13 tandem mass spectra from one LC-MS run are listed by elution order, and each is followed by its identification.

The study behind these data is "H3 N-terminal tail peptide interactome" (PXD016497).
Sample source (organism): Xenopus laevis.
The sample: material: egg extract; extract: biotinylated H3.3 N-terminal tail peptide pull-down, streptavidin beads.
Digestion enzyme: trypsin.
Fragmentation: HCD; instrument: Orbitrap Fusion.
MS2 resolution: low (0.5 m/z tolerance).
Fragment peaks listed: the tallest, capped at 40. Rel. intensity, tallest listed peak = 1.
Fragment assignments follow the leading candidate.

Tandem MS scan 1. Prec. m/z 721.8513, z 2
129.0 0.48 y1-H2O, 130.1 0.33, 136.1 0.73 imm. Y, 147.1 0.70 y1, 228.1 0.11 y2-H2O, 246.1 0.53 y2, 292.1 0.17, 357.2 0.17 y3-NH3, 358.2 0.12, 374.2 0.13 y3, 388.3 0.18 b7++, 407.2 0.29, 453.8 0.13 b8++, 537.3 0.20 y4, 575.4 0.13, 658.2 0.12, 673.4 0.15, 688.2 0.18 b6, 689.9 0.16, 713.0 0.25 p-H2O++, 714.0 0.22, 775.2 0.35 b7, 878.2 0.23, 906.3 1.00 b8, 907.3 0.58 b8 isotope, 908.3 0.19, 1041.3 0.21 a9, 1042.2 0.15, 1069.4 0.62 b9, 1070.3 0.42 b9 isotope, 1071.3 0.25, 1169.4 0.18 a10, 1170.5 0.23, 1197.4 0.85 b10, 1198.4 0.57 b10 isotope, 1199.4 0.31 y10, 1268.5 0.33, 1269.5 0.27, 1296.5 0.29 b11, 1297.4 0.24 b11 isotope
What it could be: {"SRSEVESMYQVK": "99%"}
Theoretical neutral mass: 1441.6871 Da

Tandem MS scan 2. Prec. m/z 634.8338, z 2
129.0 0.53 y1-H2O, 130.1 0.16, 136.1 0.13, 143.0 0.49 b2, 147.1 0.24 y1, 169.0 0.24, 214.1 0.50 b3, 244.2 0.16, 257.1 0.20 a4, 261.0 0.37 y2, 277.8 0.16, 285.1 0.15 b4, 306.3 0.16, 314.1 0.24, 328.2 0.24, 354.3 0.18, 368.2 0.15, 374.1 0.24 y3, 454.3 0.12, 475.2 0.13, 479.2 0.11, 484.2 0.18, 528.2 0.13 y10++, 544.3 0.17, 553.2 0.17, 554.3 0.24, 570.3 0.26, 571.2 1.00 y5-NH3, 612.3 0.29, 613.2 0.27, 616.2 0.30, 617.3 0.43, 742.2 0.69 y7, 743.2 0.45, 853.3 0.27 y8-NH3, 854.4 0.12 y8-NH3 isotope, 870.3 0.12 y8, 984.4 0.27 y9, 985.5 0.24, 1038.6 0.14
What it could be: {"AAAANQGPDVLNK": "98%"}
Theoretical neutral mass: 1267.6521 Da

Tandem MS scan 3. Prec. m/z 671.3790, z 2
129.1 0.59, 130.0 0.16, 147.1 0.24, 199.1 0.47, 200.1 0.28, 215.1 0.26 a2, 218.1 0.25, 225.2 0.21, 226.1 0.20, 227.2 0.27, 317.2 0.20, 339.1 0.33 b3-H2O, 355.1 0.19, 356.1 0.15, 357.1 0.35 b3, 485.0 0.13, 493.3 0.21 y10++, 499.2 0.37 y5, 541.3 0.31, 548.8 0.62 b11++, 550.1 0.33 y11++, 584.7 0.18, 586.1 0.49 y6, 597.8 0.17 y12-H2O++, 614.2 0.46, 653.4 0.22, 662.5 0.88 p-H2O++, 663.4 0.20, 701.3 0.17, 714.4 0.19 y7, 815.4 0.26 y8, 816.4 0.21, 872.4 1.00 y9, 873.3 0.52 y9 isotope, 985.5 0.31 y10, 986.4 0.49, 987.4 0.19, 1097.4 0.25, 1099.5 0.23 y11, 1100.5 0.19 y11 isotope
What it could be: {"ELNLGTKSPGVAR": "99%"}
Theoretical neutral mass: 1340.7412 Da

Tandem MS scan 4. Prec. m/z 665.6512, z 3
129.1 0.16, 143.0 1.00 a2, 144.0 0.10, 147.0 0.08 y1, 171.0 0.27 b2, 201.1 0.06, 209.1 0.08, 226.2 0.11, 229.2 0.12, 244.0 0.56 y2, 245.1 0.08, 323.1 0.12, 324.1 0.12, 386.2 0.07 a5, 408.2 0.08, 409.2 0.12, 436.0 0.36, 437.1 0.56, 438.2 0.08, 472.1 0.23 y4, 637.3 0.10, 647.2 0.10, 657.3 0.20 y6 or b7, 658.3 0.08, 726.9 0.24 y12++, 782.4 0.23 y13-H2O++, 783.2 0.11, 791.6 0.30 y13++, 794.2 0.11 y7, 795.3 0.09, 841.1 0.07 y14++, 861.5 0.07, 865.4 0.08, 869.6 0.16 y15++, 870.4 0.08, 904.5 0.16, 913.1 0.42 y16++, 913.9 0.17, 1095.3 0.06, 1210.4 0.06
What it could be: {"GISGVENEDNWHGKPMPK": "99%"}
Theoretical neutral mass: 1993.9316 Da

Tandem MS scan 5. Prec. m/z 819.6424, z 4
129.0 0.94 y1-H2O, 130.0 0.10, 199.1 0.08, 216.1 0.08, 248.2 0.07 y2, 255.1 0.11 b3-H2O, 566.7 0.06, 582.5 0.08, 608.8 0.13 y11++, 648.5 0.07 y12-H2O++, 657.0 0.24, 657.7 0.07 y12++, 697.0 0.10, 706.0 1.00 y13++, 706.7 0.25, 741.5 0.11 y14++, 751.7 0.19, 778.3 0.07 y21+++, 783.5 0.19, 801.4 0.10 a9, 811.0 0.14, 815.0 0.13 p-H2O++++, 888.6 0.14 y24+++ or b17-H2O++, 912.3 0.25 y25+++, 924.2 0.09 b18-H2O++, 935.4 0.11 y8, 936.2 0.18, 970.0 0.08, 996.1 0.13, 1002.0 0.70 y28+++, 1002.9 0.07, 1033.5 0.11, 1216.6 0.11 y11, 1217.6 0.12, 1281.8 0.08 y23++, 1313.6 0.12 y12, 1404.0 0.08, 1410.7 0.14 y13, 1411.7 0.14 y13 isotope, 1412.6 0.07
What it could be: {"GSKPTAATDDDDFDDDKAPPPAIAPRPEHTK": "90%"}
Theoretical neutral mass: 3274.5378 Da

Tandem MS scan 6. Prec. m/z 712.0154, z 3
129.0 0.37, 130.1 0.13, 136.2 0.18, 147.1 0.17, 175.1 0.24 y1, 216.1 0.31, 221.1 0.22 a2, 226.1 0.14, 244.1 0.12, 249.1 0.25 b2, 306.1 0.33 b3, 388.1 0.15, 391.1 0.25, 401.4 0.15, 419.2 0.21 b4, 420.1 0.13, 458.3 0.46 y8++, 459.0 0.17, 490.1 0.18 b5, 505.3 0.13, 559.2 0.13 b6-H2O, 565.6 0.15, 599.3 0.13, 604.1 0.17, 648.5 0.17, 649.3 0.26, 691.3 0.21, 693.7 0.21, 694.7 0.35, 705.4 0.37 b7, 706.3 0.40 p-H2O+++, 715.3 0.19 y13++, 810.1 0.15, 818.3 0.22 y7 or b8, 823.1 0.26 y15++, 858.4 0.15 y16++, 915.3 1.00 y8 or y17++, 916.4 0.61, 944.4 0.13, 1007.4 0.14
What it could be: {"[Gln->pyro-Glu]-QHGLASQLSDQAPQSENKGR": "90%"}
Theoretical neutral mass: 2133.0199 Da

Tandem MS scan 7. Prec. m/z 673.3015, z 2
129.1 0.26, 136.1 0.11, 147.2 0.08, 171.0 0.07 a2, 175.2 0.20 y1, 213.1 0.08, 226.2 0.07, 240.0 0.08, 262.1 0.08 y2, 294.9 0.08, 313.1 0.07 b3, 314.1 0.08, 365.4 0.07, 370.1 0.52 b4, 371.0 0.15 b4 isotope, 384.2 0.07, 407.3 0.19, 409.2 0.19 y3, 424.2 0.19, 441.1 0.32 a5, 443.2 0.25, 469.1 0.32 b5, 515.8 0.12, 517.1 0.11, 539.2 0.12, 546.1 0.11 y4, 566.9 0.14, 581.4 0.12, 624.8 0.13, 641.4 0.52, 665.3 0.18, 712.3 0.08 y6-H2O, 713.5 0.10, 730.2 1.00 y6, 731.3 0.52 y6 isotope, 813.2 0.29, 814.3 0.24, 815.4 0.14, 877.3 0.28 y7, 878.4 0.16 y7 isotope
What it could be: {"[Gln->pyro-Glu]-QSNGVM[Oxidation]PSHFSR": "99%"}
Theoretical neutral mass: 1344.5881 Da

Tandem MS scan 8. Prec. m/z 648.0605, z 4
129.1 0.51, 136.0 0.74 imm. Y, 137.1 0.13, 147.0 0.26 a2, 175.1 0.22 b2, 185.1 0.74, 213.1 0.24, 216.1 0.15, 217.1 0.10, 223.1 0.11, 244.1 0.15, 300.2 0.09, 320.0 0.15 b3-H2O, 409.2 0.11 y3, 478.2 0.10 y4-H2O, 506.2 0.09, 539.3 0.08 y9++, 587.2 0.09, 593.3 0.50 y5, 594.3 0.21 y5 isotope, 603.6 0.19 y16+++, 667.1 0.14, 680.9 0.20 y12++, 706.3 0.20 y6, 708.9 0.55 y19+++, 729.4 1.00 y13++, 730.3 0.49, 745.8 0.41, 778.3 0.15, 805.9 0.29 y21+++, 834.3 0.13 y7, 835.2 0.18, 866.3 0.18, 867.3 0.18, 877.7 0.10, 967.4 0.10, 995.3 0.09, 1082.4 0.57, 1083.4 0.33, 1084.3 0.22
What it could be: {"SSYQSIDHVDPPADQDKLPSRAY": "90%"}
Theoretical neutral mass: 2588.2143 Da

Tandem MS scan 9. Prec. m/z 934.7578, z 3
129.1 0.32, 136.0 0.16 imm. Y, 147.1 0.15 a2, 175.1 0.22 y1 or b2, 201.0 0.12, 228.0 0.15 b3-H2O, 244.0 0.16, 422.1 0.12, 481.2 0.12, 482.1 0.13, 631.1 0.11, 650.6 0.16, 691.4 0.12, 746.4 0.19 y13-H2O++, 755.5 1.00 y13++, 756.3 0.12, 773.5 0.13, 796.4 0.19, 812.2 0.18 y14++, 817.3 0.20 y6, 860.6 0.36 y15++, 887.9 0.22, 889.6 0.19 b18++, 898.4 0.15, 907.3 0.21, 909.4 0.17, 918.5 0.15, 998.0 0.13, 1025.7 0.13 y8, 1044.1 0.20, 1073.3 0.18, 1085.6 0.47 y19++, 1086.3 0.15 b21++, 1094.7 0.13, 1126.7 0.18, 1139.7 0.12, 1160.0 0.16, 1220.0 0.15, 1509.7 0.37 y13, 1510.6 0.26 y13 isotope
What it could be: {"SSASNSVGDYDPLPNGSEAHWEVVER": "90%"}
Theoretical neutral mass: 2801.2529 Da

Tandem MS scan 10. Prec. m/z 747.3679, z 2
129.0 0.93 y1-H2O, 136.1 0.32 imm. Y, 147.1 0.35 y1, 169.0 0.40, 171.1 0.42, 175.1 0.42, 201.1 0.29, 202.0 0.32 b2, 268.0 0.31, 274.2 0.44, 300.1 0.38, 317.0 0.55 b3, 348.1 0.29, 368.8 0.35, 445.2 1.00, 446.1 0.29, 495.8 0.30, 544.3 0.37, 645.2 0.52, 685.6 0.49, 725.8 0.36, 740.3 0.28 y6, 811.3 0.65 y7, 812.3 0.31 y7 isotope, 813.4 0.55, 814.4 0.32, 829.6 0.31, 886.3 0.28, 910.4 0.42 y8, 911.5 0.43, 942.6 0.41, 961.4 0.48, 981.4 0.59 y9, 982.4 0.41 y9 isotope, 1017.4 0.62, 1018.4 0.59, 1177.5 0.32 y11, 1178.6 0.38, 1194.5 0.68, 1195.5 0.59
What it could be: {"SNDPVAVAYADMLK": "99%"}
Theoretical neutral mass: 1492.7232 Da

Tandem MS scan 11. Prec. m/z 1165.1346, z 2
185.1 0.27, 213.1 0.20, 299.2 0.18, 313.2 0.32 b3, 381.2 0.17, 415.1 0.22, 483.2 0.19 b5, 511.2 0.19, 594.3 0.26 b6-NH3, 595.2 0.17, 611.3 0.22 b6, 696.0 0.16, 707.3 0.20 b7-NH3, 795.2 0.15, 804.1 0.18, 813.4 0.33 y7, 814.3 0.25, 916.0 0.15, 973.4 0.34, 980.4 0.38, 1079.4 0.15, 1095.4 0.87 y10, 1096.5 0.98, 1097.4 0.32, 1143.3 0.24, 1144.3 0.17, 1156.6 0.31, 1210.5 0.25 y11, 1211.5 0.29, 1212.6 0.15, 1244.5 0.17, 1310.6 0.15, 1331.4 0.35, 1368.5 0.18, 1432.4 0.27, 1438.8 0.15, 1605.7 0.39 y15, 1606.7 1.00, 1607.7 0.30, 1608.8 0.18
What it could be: {"QALLGQLPAQVDPNAPNVQVTR": "90%"}
Theoretical neutral mass: 2328.2550 Da

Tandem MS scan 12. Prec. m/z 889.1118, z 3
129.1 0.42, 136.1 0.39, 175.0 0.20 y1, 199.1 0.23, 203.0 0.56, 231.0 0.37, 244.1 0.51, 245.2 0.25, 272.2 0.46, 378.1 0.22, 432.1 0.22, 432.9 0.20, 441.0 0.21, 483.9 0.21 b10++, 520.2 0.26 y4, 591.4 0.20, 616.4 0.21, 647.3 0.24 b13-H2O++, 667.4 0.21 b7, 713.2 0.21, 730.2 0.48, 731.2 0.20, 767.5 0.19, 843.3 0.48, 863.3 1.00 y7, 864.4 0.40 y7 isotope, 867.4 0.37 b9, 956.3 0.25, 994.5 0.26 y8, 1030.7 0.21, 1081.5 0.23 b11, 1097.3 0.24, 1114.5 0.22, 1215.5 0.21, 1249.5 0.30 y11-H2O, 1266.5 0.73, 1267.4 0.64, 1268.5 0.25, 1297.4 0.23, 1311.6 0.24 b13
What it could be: {"KGPALSIAEVDTESGDTMPFVMLTR": "90%"}
Theoretical neutral mass: 2664.3139 Da

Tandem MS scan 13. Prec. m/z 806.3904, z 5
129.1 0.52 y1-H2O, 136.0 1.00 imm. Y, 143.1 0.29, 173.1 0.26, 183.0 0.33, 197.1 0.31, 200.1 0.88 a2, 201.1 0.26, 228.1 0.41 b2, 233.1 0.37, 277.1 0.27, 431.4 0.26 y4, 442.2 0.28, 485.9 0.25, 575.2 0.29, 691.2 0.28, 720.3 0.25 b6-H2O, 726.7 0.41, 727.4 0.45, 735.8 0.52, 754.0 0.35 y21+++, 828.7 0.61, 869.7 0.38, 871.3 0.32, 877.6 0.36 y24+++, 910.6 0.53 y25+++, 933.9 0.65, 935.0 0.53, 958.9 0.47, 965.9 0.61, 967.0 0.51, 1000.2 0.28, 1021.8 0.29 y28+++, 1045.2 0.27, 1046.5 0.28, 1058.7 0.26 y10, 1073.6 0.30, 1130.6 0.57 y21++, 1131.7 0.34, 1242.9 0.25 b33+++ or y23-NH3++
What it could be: {"NIFESFIDYVAVEQLDGDNKYDAGEHGLQEAEKGVK": "90%"}
Theoretical neutral mass: 4026.9123 Da